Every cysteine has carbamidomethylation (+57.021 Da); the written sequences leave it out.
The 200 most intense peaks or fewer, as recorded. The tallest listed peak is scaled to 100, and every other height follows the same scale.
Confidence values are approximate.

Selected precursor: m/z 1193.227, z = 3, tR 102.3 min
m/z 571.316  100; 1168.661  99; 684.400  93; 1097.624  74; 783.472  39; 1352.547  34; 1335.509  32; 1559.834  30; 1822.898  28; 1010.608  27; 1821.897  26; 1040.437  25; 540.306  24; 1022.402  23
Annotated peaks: 540.306 [y10-H2O 2+] | 571.316 [y5] | 684.400 [y6] | 783.472 [y7] | 1097.624 [y10] | 1168.661 [y11] | 1335.509 [b13-NH3] | 1352.547 [b13] | 1821.897 [y17] | 1822.898 [y17 iso1]
Candidate peptides:
- QMGQTGGSYENQAYQIDFGNGYASNIVINNVPK | 0.90
Mods: none
Formula: C155H233N43O53S
Calculated monoisotopic mass: 3576.6580 Da
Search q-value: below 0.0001
Residues the ladder does not order: Q1-A13, Y14-I16, D17-Y22, S24-I26, N29-K33

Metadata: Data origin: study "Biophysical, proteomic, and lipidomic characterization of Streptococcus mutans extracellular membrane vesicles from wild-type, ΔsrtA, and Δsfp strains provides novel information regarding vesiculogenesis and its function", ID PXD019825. Origin (species): Streptococcus mutans serotype C. The sample: material: cytoplasmic membrane; medium: Terleckyj defined medium; genotype: srtA deletion. The proteins had been digested by trypsin. Note that the instrument was Q Exactive HF.